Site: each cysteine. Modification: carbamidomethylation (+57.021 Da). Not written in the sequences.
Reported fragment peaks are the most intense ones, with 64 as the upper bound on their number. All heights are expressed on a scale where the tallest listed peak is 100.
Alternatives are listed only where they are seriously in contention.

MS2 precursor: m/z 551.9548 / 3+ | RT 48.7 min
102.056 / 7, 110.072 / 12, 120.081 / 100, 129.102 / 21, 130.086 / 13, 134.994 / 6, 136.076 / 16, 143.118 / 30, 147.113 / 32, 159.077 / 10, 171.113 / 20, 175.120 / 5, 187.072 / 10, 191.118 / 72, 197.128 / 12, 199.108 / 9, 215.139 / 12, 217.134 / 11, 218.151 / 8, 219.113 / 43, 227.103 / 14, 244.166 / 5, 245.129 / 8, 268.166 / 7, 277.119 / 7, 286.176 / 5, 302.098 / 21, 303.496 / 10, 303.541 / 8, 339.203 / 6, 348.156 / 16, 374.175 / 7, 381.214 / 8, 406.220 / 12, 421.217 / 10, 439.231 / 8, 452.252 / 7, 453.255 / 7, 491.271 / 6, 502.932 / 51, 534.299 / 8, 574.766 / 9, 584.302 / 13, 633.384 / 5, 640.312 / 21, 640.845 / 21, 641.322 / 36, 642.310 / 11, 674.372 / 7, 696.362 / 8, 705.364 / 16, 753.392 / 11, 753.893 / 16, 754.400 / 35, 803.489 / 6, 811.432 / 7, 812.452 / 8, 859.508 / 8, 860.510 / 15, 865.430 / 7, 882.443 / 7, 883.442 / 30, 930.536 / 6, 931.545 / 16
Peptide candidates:
1) FPELGEGLHEGEIVK | 99%
PTMs: none
Bonds covered: 8 of 14
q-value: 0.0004
Source protein: Dihydrolipoamide acetyltransferase component of pyruvate dehydrogenase complex (KB449_11990, A0ABT6TGI3)
Location: 8-22
Observed mass: 1652.843 Da
Annotated peaks:
102.056  immonium E
110.072  immonium H
120.081  immonium F
129.102  y1-H2O
130.086  y1-NH3
147.113  y1
217.134  a2
245.129  b2
374.175  b3
406.220  y7 2+
491.271  y9 2+
502.932  y14 3+
574.766  b11-H2O 2+
584.302  y11 2+
640.845  y12 2+
674.372  y6
696.362  y13-H2O 2+
705.364  y13 2+
753.893  y14 2+
811.432  y7
Likely co-fragmented peptide: AFEIGMAYAK [z=2] - y2 218.151, b2 219.113, b3 348.156, y3 381.214, y4 452.252, y6 640.312, y7 753.392, y8 882.443

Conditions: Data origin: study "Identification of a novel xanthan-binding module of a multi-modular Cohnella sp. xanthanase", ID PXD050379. Taxonomy: Cohnella sp. Sample details: strain: 56 VKM B-36720; genome: JAZDQE000000000; material: culture supernatant (secretome); extract: in-gel tryptic digest. Protease for the digest: trypsin. The instrument was Q Exactive HF, and the fragmentation method was HCD.